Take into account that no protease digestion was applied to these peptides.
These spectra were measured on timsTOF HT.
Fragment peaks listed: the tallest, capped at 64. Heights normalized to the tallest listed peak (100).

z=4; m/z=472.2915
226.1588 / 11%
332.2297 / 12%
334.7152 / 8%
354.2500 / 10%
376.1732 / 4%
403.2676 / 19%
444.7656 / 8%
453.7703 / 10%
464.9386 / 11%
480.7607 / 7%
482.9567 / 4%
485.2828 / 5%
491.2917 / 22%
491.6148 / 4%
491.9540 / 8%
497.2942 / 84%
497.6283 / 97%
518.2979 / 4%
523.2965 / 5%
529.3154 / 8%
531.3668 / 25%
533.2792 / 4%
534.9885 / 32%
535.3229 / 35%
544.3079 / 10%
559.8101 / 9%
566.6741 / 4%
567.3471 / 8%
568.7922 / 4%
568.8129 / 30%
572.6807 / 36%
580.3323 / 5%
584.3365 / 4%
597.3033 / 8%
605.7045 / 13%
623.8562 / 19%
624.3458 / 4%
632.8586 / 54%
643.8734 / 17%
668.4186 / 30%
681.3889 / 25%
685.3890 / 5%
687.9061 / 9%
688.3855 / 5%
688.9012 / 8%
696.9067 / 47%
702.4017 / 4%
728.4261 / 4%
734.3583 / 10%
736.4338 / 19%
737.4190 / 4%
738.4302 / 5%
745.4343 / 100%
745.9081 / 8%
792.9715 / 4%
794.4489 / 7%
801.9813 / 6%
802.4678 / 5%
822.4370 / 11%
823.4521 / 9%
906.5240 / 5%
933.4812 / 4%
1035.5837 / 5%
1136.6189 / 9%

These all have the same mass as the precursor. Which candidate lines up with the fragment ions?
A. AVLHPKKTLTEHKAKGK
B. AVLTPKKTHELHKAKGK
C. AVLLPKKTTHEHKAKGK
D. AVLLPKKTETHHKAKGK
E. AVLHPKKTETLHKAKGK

Answer: D, AVLLPKKTETHHKAKGK. b and y ions matched: 9 for A, 9 for B, 18 for C, 20 for D and 9 for E.

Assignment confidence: near certain, 99%
Peak identities:
m/z 332.23: y3+
m/z 334.72: y6++
m/z 354.25: internal PKK
m/z 376.17: internal THH
m/z 403.27: y4+
m/z 444.77: y8-H2O++
m/z 453.77: y8++
m/z 464.94: y12+++
m/z 497.29: y13+++
m/z 497.63: y13+++ isotope
m/z 518.30: y9++
m/z 531.37: y5+
m/z 534.99: y14+++
m/z 535.32: y14+++ isotope
m/z 559.81: y10-H2O++
m/z 568.81: y10++
m/z 572.68: y15+++
m/z 605.70: y16+++
m/z 623.86: y11-H2O++
m/z 624.35: y11-NH3++
m/z 632.86: y11++
m/z 668.42: y6+
m/z 685.39: internal PKKTET
m/z 687.91: y12-H2O++
m/z 688.39: y12-NH3++
m/z 696.91: y12++
m/z 736.43: y13-H2O++
m/z 745.43: y13++
m/z 792.97: y14-H2O++
m/z 801.98: y14++
m/z 906.52: y8+
m/z 1035.58: y9+
m/z 1136.62: y10+